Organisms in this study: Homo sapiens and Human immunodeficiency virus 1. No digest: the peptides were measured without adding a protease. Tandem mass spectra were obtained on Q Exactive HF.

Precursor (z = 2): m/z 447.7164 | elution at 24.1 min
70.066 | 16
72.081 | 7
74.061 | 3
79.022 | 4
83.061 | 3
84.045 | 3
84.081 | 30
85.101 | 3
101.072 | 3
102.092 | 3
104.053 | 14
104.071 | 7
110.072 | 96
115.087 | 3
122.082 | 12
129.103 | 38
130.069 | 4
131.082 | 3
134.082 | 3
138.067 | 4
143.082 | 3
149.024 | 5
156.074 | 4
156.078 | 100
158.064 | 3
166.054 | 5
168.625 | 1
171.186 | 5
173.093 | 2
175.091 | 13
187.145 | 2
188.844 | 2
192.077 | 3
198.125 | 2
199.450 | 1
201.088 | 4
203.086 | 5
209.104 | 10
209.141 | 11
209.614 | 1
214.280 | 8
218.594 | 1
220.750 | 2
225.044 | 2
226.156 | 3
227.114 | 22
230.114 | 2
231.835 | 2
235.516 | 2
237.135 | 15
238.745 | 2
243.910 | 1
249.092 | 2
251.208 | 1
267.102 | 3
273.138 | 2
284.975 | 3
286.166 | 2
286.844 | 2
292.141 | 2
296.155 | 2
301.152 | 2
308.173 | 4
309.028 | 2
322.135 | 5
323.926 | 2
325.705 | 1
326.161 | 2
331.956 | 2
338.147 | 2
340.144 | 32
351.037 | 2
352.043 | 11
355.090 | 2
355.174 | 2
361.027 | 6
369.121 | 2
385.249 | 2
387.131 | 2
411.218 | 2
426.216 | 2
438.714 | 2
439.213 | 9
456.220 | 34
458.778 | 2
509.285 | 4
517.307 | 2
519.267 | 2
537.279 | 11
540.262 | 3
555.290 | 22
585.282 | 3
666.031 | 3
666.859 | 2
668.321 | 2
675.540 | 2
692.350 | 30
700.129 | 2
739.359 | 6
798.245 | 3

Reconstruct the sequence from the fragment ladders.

The precursor at m/z 447.7164 with charge 2+ has a neutral mass of 893.418 Da.

y-ion series, C-terminus onward, starting at 19.018 (water plus a proton):
y1 156.078: +137.060 = H
y2 227.114: +71.036 = A
y3 355.174: +128.060 = Q
y4 456.220: +101.046 = T
y5 555.290: +99.070 = V
y6 692.350: +137.060 = H
Gap from the last y ion to MH+: 202.08 = a gap consistent with A + M, or C + V, or D + S, or T + T

b ladder from the N-terminus, baseline proton = 1.007:
b2 203.086: +202.079 = a gap consistent with A + M, or C + V, or D + S, or T + T
b3 340.144: +137.058 = H
b4 439.213: +99.069 = V
b5 540.262: +101.049 = T
b6 668.321: +128.059 = Q
b7 739.359: +71.038 = A
From the final b ion to the whole peptide (MH+ minus water): 137.06 = H

From these steps alone: {202.079}HVTQAH.

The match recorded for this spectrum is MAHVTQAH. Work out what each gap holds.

202.079 = MA (calculated 202.078)
Peptide mass: 893.418 Da (calculated).

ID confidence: firm
Fragment annotation: 156.078 y1, 227.114 y2, 355.174 y3, 456.220 y4, 555.290 y5, 692.350 y6, 203.086 b2, 340.144 b3, 439.213 b4, 540.262 b5, 668.321 b6, 739.359 b7, 138.067 y1-H2O, 209.104 y2-H2O, 338.147 y3-NH3, 537.279 y5-H2O, 322.135 b3-H2O, 175.091 a2, 411.218 a4, 438.714 parent-H2O^2, 209.141 internal-HV-CO, 230.114 internal-TQ, 237.135 internal-HV, 301.152 internal-TQA, 308.173 internal-AHV, 72.081 V immonium, 74.061 T immonium, 84.045 Q-NH3 immonium, 101.072 Q immonium, 104.053 M immonium, 110.072 H immonium